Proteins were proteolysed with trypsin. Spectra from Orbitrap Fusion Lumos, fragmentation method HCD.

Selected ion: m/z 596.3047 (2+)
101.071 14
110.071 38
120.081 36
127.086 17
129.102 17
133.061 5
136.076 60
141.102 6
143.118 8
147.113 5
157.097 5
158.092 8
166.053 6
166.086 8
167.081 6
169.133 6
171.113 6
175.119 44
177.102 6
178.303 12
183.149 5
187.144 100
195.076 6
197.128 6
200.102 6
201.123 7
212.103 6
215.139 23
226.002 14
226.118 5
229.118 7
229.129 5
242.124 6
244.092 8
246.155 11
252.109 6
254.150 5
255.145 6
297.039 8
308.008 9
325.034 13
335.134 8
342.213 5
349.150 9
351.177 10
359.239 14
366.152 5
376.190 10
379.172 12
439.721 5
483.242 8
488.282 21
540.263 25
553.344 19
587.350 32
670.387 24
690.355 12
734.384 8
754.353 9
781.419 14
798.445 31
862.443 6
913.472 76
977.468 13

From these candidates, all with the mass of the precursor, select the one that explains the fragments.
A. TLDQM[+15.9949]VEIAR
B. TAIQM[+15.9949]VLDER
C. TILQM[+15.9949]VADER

Which one? A, TLDQM[+15.9949]VEIAR.

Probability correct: 99%
Fragment matches:
a2	187.144
y8-CH4SO	913.472
y1	175.119
y5	587.350
y7-CH4SO	798.445
y6-CH4SO	670.387
b2	215.139
y4	488.282
y3	359.239
imm(Q)	101.071
y8	977.468
y2	246.155
y6	734.384
y1-NH3	158.092
b2-H2O	197.128
y7	862.443
y3-NH3	342.213
y2-NH3	229.129